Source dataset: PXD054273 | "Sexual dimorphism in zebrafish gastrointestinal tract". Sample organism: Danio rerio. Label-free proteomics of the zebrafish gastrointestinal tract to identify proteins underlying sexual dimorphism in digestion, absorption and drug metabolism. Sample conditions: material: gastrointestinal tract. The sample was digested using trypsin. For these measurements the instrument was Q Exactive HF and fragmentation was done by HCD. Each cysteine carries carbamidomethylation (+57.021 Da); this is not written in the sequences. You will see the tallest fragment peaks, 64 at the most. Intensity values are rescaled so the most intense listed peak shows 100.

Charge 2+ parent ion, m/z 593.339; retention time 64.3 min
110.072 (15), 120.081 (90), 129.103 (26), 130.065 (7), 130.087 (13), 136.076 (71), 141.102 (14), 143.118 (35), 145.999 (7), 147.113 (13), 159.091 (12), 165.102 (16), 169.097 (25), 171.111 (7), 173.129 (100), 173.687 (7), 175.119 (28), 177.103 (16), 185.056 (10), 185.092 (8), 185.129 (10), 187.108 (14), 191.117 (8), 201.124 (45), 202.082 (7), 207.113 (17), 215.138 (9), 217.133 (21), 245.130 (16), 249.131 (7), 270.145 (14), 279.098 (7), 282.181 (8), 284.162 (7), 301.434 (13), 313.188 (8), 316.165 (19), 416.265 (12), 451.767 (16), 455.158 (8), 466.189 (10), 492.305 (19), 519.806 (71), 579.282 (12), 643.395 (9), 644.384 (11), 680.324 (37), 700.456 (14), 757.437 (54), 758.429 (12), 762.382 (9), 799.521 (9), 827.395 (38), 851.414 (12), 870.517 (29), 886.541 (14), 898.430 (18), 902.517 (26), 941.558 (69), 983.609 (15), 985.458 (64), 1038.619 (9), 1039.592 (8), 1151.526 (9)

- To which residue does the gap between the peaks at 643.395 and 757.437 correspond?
  Here the gap is 114.042, a match for asparagine (N) with its residue mass of 114.043.

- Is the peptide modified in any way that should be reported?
  Modifications to report: none.

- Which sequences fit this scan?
  FPAINNLIQR
Posterior probability: 99%
Not ruled out: none in contention

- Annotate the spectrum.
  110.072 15 ?
120.081 90 immonium F
129.103 26 ?
130.065 7 ?
130.087 13 ?
136.076 71 ?
141.102 14 ?
143.118 35 ?
145.999 7 ?
147.113 13 ?
159.091 12 ?
165.102 16 ?
169.097 25 ?
171.111 7 ?
173.129 100 ?
173.687 7 ?
175.119 28 y1
177.103 16 ?
185.056 10 ?
185.092 8 ?
185.129 10 ?
187.108 14 ?
191.117 8 ?
201.124 45 ?
202.082 7 ?
207.113 17 ?
215.138 9 ?
217.133 21 a2
245.130 16 b2
249.131 7 ?
270.145 14 ?
279.098 7 ?
282.181 8 internal PAI
284.162 7 ?
301.434 13 ?
313.188 8 ?
316.165 19 b3
416.265 12 y3
451.767 16 ?
455.158 8 ?
466.189 10 ?
492.305 19 ?
519.806 71 y9^2
579.282 12 ?
643.395 9 y5
644.384 11 ?
680.324 37 ?
700.456 14 ?
757.437 54 y6
758.429 12 ?
762.382 9 ?
799.521 9 ?
827.395 38 ?
851.414 12 ?
870.517 29 y7
886.541 14 ?
898.430 18 ?
902.517 26 ?
941.558 69 y8
983.609 15 ?
985.458 64 ?
1038.619 9 y9
1039.592 8 ?
1151.526 9 ?

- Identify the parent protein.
  Golgi SNAP receptor complex member 1 (gosr1, E9QFW9), residues 210 to 219.

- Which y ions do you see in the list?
  y1, y3, y5, y6, y7, y8 and y9.

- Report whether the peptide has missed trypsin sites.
  Missed sites: 0.

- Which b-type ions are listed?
  b2 and b3.